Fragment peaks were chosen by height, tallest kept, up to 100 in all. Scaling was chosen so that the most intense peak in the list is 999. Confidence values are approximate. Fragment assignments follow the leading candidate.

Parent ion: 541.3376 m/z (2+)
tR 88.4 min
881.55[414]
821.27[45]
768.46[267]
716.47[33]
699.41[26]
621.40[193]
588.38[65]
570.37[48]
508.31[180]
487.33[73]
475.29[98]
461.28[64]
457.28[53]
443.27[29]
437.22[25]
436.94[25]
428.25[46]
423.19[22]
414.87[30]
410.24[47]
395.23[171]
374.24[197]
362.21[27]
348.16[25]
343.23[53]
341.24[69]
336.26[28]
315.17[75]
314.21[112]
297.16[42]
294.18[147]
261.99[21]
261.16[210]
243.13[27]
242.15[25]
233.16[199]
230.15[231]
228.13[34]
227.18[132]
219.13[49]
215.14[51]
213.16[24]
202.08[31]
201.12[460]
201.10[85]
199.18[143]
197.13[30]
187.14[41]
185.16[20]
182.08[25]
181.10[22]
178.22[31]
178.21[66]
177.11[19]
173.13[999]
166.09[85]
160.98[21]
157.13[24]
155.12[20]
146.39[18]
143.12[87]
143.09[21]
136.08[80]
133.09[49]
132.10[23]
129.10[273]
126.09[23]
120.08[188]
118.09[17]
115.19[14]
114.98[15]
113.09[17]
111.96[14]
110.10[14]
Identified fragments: 173.13: a2 | 201.12: b2 | 881.55: y7 | 768.46: y6 | 230.15: int(TK) | 261.16: int(IF) | 233.16: int(IF-CO) | 374.24: int(IFI) | 621.40: y5 | 120.08: immonium F | 508.31: y4 | 395.23: y3 | 294.18: y2 | 199.18: int(II-CO) | 227.18: int(II) | 314.21: b3 | 475.29: int(FIIT) | 166.09: y1 | 487.33: int(IFII) | 461.28: b4 | 343.23: int(ITK) | 215.14: int(IT) | 187.14: int(IT-CO) | 197.13: int(IT-H2O) | 443.27: b4-H2O | 213.16: int(VI) | 185.16: int(VI-CO)
Candidates:
  TVIFIITKF | 99%
PTMs: none
Calculated mass: 1080.6583 Da
Precursor mass error: +2.2 ppm
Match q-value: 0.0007

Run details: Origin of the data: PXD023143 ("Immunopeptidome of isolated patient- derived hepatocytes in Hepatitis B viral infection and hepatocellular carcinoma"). The sample originates from Homo sapiens. Sample details: extract: HLA-I bound peptides (immunoprecipitation). Measurement was carried out with no protease digestion. These are HCD spectra acquired on Orbitrap Fusion Lumos.